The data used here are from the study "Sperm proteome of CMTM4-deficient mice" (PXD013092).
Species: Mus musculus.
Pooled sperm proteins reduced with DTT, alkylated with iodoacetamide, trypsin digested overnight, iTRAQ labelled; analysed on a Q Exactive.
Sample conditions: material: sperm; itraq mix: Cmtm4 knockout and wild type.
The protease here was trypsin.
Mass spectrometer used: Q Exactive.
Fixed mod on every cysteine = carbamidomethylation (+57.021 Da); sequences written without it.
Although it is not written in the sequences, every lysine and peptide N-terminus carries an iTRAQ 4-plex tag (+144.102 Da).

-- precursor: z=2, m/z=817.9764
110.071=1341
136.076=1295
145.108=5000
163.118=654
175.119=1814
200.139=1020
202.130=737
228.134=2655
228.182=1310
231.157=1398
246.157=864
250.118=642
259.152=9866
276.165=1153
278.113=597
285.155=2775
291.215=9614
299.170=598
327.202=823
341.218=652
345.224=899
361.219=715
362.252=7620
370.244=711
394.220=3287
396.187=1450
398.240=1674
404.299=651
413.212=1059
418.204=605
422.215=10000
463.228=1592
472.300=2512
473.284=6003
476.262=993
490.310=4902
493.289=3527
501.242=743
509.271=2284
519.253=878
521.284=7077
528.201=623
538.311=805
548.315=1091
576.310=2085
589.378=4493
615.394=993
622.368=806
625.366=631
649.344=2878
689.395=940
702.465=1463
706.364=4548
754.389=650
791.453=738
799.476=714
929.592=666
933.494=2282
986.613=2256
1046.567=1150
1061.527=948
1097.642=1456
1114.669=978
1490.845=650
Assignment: NYVQGINLVQAK
Estimated confidence: firm
PTMs: only the fixed ones; Formula: C68[13C]6H123N19[15N]2O20; Calculated monoisotopic mass: 1633.9395 Da; Precursor mass error: -0.8 ppm; Bond coverage: 10 of 11; Source protein: Large ribosomal subunit protein bL12m (Mrpl12, Q9DB15); Taxon: Mus musculus; Measured neutral mass: 1633.938 Da; Order taken from the database: I6-N7
Annotation: immonium Y (136.076); cleaved tag (145.108); internal VQ-CO (200.139); internal VQ (228.134); a1 (231.157); b1 (259.152); internal VQG (285.155); y1 (291.215); internal QGI (299.170); internal NLV (327.202); internal INL (341.218); y2-NH3 (345.224); y2 (362.252); a2 (394.220); internal VQGI (398.240); internal QGIN (413.212); b2 (422.215); y3-H2O (472.300); y3-NH3 (473.284); y3 (490.310); a3 (493.289); b3 (521.284); y4 (589.378); b4 (649.344); y5 (702.465); b5 (706.364); y6-NH3 (799.476); y7 (929.592); b7 (933.494); y8 (986.613); b8 (1046.567); y9-NH3 (1097.642); y9 (1114.669)